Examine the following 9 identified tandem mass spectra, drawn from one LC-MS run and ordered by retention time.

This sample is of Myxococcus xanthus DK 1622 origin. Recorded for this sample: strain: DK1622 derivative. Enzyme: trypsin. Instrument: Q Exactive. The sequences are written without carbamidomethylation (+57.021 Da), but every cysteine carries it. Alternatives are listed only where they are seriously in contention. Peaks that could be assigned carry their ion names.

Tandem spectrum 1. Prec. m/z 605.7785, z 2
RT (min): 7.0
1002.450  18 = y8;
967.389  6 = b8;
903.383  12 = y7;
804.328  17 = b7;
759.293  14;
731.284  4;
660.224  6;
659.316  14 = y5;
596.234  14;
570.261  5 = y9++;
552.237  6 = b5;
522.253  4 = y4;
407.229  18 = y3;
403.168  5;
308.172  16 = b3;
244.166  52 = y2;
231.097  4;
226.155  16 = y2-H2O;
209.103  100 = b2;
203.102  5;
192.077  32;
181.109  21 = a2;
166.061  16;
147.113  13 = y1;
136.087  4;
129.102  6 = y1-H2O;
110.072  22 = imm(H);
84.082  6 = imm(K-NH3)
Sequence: AHVEDHDYPK (prob. 99%)
Matched intensity: 77%; Bond coverage: 8 of 9; From protein: Small ribosomal subunit protein uS17 (rpsQ, Q1D766)

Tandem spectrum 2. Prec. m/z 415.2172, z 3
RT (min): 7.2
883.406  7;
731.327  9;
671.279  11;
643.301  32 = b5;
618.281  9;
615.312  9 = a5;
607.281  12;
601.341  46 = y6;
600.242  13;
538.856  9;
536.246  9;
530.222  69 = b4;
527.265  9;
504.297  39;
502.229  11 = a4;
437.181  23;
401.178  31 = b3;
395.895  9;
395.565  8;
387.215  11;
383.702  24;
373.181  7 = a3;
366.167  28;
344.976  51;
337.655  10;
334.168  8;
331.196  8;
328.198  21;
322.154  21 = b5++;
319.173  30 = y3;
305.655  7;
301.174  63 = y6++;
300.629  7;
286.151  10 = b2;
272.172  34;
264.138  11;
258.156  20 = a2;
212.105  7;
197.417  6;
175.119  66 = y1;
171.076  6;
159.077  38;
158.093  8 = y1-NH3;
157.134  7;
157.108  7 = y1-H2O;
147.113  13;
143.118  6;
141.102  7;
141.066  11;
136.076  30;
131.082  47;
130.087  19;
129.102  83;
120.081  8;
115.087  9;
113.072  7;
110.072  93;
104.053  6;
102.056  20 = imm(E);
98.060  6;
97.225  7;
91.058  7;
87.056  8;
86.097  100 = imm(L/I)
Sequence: REDELPGKGSR (prob. 99%)
Matched intensity: 40%; Bond coverage: 6 of 10; From protein: Dipeptidyl-peptidase (MXAN_2498, Q1D9F6)

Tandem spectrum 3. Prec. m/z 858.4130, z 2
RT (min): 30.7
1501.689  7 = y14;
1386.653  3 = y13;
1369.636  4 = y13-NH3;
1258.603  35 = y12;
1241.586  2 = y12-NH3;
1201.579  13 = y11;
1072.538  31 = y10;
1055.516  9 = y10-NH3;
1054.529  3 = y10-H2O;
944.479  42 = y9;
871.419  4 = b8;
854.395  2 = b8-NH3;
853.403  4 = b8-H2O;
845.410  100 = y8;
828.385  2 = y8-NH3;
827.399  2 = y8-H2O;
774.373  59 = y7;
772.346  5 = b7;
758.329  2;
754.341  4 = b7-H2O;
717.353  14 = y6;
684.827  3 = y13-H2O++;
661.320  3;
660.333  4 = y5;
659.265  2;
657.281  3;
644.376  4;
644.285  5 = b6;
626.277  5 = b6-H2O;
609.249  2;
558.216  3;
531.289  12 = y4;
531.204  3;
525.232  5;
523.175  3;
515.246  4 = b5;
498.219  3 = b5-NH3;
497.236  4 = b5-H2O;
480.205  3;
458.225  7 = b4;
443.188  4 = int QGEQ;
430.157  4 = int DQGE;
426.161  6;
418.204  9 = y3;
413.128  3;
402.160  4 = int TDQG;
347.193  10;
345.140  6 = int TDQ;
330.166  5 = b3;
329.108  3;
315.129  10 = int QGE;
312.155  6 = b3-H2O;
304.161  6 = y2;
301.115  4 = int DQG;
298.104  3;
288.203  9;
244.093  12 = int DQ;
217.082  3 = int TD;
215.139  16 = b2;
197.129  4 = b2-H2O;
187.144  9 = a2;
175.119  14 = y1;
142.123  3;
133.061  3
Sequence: LTDQGEQVAGGELNER (prob. 99%)
Matched intensity: 87%; Bond coverage: 14 of 15; From protein: Serine-threonine protein kinase (MXAN_1088, Q1DDC5)

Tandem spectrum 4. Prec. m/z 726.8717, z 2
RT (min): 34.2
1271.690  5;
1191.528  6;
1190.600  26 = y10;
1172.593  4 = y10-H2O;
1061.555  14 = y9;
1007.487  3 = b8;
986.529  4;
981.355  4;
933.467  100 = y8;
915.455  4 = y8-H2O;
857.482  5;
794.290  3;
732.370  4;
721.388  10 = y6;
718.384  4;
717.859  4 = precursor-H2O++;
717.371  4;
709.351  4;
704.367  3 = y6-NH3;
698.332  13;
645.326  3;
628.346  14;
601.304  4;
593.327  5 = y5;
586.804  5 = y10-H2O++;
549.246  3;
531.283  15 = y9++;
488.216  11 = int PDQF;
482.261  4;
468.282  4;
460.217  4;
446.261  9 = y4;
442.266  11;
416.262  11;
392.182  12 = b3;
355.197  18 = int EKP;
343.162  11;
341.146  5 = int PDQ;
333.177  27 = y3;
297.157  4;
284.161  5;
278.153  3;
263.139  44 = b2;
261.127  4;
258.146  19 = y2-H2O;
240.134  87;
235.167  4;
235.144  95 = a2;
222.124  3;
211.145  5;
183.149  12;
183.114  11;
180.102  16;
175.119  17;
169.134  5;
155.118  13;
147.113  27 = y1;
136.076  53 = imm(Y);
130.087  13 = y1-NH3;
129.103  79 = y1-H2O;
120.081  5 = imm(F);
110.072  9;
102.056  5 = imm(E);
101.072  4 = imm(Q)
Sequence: YVEKPDQFIGEK (prob. 99%)
Matched intensity: 66%; Bond coverage: 8 of 11; From protein: Ribosomal protein S1 family protein (MXAN_3559, Q1D6H1)

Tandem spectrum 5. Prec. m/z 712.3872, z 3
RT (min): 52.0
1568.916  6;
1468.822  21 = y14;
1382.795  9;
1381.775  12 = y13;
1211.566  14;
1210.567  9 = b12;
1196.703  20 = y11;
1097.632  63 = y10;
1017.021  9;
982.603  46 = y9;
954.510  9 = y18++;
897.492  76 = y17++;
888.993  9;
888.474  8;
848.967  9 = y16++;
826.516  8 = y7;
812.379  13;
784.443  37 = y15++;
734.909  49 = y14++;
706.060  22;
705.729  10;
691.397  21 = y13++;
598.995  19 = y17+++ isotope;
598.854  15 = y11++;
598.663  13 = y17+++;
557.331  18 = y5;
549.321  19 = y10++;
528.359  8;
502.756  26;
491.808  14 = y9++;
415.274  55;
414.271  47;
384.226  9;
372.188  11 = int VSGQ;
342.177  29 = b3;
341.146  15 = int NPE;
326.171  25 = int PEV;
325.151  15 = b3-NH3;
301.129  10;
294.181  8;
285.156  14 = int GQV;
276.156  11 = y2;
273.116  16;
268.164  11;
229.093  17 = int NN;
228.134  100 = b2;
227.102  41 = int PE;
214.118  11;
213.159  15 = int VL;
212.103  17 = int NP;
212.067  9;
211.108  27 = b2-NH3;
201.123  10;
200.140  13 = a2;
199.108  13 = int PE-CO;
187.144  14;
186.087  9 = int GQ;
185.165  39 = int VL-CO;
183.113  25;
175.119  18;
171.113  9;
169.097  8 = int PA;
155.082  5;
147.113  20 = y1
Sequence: LNNPEVSGQVDGVLRPALEK (prob. 99%)
Matched intensity: 70%; Bond coverage: 14 of 19; From protein: DNA topoisomerase (ATP-hydrolyzing) (MXAN_2483, Q1D9H0)

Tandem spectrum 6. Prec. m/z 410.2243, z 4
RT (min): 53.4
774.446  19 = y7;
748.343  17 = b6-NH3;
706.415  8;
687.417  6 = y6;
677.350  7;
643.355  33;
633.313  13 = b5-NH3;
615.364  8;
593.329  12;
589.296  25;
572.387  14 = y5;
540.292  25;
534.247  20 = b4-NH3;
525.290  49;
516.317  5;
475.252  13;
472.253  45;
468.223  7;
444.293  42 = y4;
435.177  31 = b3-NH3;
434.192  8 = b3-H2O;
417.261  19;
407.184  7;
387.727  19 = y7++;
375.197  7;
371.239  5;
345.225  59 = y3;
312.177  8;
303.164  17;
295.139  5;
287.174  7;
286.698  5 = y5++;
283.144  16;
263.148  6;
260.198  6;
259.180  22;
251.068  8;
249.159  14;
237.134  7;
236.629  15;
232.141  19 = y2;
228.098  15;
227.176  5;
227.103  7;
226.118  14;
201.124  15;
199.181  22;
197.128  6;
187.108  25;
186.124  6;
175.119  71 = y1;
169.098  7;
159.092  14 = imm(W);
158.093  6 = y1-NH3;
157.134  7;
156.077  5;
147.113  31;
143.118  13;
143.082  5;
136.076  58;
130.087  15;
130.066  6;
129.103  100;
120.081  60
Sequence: QWHVVDVSDKVLGR (prob. 99%)
Matched intensity: 31%; Bond coverage: 7 of 13; From protein: Large ribosomal subunit protein uL13 (rplM, Q1DAU5)

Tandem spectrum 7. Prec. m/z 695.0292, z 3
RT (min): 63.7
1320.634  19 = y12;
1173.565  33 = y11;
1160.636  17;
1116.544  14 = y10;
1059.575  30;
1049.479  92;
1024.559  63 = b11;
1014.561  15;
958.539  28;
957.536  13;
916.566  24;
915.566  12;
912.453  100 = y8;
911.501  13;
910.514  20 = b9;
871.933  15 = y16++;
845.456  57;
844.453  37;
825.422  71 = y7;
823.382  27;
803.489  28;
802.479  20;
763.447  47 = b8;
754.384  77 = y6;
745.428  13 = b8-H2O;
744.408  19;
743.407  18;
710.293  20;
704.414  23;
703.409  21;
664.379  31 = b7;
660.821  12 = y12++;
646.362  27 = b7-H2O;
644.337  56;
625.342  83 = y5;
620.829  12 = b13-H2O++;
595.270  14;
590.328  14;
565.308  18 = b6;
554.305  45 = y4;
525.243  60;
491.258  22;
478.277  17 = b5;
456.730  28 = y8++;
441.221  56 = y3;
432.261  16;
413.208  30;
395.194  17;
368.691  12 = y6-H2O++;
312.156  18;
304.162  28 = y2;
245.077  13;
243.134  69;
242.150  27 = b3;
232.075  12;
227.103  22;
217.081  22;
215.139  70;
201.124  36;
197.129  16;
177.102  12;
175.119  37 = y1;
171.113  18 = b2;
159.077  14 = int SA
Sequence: IGAVHSVVFGGFSAEALHER (prob. 99%)
Matched intensity: 48%; Bond coverage: 18 of 19; From protein: Acetyl-coenzyme A synthetase (acsA, Q1D984)
Probably mixed in: ESLTLTVPDVSAR (2+, m/z 694.38): b2 217.081, y6 644.337, y7 743.407, y8 844.453, y9 957.536

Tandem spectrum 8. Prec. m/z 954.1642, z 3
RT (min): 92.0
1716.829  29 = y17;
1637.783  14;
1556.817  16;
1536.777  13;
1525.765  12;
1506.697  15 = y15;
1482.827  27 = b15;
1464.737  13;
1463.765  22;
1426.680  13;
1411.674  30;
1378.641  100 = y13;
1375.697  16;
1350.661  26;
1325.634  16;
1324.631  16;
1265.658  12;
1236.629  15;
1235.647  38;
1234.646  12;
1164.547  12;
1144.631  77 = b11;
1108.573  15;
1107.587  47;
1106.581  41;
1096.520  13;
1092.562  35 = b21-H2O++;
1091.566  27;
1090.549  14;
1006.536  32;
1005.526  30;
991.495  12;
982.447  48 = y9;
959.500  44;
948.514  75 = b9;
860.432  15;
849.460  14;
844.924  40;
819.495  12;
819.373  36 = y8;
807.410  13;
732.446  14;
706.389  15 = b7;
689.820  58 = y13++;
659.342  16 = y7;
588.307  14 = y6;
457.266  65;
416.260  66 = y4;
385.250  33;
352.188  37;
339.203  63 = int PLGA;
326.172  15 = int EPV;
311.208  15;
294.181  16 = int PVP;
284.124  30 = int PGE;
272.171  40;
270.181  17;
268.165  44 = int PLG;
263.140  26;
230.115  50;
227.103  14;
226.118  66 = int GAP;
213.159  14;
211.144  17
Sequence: VHLLDAGLEPVPLGAPGELYCAGDGLAR (prob. 90%)
Matched intensity: 46%; Bond coverage: 10 of 27; From protein: Non-ribosomal peptide synthase (MXAN_4601, Q1D3K4)

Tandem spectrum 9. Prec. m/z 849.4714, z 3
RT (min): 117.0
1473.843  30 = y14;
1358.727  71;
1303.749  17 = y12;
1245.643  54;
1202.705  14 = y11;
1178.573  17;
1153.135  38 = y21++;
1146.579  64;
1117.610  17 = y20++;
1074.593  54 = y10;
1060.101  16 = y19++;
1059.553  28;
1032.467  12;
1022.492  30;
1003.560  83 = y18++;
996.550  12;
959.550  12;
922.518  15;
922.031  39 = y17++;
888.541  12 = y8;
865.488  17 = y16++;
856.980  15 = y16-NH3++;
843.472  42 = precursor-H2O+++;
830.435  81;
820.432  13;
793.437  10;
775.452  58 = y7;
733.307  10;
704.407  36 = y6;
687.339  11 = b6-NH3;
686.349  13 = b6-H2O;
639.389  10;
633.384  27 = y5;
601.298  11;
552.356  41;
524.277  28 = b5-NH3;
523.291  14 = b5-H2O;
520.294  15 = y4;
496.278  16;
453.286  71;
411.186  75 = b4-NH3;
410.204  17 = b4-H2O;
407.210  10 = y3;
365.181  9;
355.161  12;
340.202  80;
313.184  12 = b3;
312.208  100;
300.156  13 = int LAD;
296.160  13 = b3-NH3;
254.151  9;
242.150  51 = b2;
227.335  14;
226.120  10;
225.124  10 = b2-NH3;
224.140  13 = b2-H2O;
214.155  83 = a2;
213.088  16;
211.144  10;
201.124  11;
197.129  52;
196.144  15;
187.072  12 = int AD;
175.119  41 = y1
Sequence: QLADIYLQQGLTKDALAALITMR (prob. 99%)
Matched intensity: 51%; Bond coverage: 17 of 22; From protein: Conserved domain protein (MXAN_5036, Q1D2D2)